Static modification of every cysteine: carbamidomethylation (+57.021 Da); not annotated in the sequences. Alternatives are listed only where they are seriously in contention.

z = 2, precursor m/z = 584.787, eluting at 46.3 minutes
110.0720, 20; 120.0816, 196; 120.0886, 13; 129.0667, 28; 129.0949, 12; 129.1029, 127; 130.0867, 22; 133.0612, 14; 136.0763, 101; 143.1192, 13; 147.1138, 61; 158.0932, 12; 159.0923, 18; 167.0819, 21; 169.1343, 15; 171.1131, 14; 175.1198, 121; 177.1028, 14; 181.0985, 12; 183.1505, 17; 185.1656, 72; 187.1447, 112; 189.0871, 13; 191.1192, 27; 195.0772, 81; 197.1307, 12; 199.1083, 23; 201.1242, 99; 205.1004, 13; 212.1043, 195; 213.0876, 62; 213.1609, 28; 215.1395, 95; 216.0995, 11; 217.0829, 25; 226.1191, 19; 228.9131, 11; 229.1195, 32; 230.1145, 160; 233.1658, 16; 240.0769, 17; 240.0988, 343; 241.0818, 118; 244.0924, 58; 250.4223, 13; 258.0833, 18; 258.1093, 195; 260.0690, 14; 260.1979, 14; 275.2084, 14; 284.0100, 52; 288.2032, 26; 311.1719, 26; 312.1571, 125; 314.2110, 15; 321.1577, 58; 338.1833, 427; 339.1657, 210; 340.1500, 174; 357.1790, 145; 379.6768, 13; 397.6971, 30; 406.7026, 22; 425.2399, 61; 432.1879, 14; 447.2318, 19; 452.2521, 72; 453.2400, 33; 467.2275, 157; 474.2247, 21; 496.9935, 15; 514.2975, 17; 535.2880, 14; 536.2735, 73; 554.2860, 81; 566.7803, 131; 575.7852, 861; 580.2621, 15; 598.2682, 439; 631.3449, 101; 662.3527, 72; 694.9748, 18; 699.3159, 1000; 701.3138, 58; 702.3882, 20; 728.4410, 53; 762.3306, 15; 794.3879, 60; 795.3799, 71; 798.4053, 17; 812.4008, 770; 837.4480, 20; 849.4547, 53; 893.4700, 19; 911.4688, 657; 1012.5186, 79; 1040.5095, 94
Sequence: QEVLTMEYR
Confidence in the match: 99%
Modified residues: none
Chemical formula: C50H81N13O17S
Theoretical neutral mass: 1167.5594 Da
From protein: 3-hydroxyisobutyryl-CoA hydrolase, mitochondrial (HIBCH, Q6NVY1)
Position in protein: 323-331
Order not shown by the fragments: none
Assigned peaks: y1 +R = 175.1198, y2 +Y = 338.1833, y3 +E = 467.2275, y4 +M = 598.2682, y5 +T = 699.3159, y6 +L = 812.4008, y6^2 = 406.7026, y7 +V = 911.4688, y8 +E = 1040.5095, b2 +QE = 258.1093, b3 +V = 357.1790, y1-17 = 158.0932, y2-17 = 321.1577, y4-18 = 580.2621, y6-18 = 794.3879, y6-17 = 795.3799, y6-18^2 = 397.6971, y7-18^2 = 447.2318, b2-18 = 240.0988, b2-17 = 241.0818, b3-18 = 339.1657, b3-17 = 340.1500, b4-18 = 452.2521, b4-17 = 453.2400, b5-17 = 554.2860, a2 = 230.1145, precursor-18^2 = 575.7852, VL-28 internal = 185.1656, LT-28 internal = 187.1447, LT-18 internal = 197.1307, EV-28 internal = 201.1242, VL internal = 213.1609, LT internal = 215.1395, EV internal = 229.1195, VLT internal = 314.2110, imm. Y = 136.0763

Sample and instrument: Species sampled: Homo sapiens. The spectra were recorded with HCD fragmentation.